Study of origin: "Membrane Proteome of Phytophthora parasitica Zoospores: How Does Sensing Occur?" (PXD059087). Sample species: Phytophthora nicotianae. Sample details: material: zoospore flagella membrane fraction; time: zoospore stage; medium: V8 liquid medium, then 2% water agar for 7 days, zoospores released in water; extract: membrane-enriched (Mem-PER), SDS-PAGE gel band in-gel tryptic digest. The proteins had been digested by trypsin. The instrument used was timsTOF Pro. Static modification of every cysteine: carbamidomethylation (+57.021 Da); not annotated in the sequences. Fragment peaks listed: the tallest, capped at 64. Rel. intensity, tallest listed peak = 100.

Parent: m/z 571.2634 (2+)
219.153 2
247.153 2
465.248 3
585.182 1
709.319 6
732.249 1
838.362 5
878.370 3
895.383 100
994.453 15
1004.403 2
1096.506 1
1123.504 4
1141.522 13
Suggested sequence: FVGEDENGFK [almost certain, 99%]
PTMs: none; Molecular formula: C51H72N12O18; Monoisotopic mass: 1140.5088 Da; Mass error: +3.1 ppm; Share of listed intensity explained: 91%; Cleavages seen: 5 of 9; Source protein: NADH dehydrogenase [ubiquinone] 1 alpha subcomplex subunit 12 (AM587_10006796, W2LRD3); Neutral mass: 1140.512 Da
What each peak is: 465.248 [y4]; 709.319 [y6]; 838.362 [y7]; 895.383 [y8]; 994.453 [y9]; 219.153 [a2]; 1141.522 [prec]